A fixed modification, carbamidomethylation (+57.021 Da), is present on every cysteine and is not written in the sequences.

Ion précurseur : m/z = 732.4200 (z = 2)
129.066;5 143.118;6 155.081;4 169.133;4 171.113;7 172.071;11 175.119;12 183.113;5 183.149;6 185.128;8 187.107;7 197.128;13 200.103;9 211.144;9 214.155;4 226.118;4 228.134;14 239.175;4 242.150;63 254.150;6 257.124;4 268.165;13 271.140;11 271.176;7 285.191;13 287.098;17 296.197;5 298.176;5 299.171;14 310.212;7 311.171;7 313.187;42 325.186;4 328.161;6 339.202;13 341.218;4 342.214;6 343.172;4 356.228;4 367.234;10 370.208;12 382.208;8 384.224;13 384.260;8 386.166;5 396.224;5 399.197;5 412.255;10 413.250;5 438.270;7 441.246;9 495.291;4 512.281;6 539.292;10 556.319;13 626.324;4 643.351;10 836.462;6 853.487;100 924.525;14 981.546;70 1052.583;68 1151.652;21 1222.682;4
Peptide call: GALAVAGAPLSPVNAR (prob. 0.99)
Molecular formula: C64H110N20O19
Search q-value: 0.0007
Organism: Synechococcus elongatus
Measured neutral mass: 1462.825 Da
Order not fixed by the main ion series: G1-A2, P9-L10, P12-A15
Peaks accounted for:
- 175.119: y1
- 556.319: y5
- 643.351: y6
- 853.487: y8
- 924.525: y9
- 981.546: y10
- 1052.583: y11
- 1151.652: y12
- 1222.682: y13
- 129.066: b2
- 242.150: b3
- 313.187: b4
- 412.255: b5
- 343.172: y3-NH3
- 539.292: y5-NH3
- 626.324: y6-NH3
- 836.462: y8-NH3
- 214.155: a3
- 285.191: a4
- 384.260: a5
- 143.118: int AV-CO
- 169.133: int PV-CO
- 171.113: int AV
- 183.149: int PL-CO
- 185.128: int AL
- 197.128: int PV
- 200.103: int AGA
- 211.144: int PL
- 226.118: int GAP
- 228.134: int VAG
- 298.176: int PLS
- 299.171: int AVAG
- 311.171: int PVN
- 339.202: int GAPL
- 382.208: int PVNA

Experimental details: The analysed material came from Synechococcus elongatus PCC 7942 = FACHB-805. Sample details: strain: PCC 7942; material: isolated thylakoid membranes; genotype: wild type; medium: BG11; treatment: growth light (40 µmol photons m-2 s-1); time: 14 days. Digestion of the proteins employed trypsin. Instrument for these spectra: Q Exactive.